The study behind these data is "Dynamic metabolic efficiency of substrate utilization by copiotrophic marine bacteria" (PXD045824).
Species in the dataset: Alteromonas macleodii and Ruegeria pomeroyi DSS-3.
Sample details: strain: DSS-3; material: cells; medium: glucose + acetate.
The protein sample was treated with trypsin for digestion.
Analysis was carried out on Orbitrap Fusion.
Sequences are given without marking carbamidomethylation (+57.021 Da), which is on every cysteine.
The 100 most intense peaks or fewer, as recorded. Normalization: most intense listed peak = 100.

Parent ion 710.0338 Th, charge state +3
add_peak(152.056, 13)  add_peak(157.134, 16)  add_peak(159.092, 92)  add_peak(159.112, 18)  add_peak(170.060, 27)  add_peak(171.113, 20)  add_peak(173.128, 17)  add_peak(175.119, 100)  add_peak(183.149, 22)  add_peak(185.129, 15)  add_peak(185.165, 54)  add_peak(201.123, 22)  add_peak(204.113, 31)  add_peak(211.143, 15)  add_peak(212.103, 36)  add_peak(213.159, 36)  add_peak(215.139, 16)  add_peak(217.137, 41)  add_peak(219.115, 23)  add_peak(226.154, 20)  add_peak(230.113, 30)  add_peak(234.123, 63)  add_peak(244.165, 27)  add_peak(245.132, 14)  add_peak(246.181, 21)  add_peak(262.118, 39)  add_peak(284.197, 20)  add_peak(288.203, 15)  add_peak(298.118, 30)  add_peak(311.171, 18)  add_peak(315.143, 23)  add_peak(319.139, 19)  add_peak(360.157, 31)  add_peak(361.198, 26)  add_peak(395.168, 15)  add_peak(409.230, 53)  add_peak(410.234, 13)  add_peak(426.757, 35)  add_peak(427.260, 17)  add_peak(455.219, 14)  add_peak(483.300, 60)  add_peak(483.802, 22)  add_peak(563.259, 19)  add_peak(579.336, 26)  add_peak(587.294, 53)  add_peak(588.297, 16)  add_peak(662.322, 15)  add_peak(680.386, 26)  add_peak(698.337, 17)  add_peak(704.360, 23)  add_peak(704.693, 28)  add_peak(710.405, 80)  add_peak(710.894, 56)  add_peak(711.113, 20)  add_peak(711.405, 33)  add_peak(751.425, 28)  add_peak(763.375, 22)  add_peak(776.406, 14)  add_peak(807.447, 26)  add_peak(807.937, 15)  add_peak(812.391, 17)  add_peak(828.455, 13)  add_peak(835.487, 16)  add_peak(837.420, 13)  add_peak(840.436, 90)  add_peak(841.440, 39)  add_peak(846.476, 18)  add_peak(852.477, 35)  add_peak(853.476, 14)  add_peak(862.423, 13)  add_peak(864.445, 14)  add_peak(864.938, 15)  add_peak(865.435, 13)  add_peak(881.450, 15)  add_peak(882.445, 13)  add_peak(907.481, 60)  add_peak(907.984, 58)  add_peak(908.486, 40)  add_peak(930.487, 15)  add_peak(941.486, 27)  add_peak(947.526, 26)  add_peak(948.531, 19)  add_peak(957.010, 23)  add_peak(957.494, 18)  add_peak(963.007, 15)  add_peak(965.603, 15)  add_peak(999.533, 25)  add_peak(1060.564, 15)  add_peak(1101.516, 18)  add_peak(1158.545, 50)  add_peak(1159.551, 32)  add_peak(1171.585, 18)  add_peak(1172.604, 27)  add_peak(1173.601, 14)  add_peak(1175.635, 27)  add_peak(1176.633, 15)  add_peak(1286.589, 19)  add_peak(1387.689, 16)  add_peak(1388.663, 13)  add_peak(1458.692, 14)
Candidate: WQAEGHPIEDLPPVIRDR, strong, 90%
PTMs: none | Mass error: -3.1 ppm | Bonds covered: 5 of 17 | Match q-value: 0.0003 | Source protein: 3-mercaptopyruvate sulfurtransferase (SPO3719, Q5LM45) | Species: Ruegeria pomeroyi | Residues whose order the peaks leave open: W1-Q2, A3-E4, G5-D10, P12-D17
Peak assignments: 175.119 y1 | 426.757 y7++ | 965.603 y8 | 483.300 y8++ | 807.447 y14++ | 907.481 y16++ | 315.143 b2 | 835.487 y7-NH3 | 963.007 y17-NH3++ | 298.118 b2-NH3 | 395.168 b7-NH3++ | 704.360 prec-NH3+++ | 159.092 imm W | 427.260 y7++ M+1 | 483.802 y8++ M+1 | 704.693 prec-NH3+++ M+1 | 907.984 y16++ M+1 | 908.486 y16++ M+2